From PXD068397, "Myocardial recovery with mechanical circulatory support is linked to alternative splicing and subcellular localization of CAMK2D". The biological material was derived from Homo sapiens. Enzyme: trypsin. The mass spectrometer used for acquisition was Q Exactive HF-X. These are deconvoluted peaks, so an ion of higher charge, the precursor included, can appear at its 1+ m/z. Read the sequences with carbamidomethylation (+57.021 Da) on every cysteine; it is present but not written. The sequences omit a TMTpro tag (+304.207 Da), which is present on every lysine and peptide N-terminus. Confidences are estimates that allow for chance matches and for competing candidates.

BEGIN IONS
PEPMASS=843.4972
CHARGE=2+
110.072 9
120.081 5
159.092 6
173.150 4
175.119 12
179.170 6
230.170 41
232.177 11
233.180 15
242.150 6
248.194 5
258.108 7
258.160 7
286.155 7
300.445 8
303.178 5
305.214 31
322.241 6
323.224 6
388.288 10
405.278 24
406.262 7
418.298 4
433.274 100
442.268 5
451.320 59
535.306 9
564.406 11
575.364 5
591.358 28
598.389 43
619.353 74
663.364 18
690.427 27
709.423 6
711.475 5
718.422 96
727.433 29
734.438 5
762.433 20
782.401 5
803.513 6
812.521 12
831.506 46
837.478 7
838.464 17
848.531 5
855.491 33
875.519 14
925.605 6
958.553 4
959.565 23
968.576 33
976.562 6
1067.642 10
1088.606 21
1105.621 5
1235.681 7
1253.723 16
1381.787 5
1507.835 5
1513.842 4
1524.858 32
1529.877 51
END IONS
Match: QWVIQEFK (very high, 99%)
Mods: only the fixed ones
Explained intensity: 67%
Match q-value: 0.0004
Protein match: Protein farnesyltransferase/geranylgeranyltransferase type-1 subunit alpha (FNTA, P49354)
Organism: Homo sapiens
Measured neutral mass: 1684.980 Da
Order not fixed by the main ion series: none
Assigned peaks:
120.08,Imm-F
159.09,Imm-W
242.15,IQ internal
258.11,QE internal
258.16,WV-CO internal
286.16,WV internal
305.21,intact tag
405.28,a1
433.27,b1
451.32,y1
591.36,a2
598.39,y2
619.35,b2
690.43,a3
709.42,y3-H2O
718.42,b3
727.43,y3
803.51,a4
831.51,b4
837.48,y4-H2O
838.46,y4-NH3
855.49,y4
959.57,b5
968.58,y5
1067.64,y6
1088.61,b6
1235.68,b7
1253.72,y7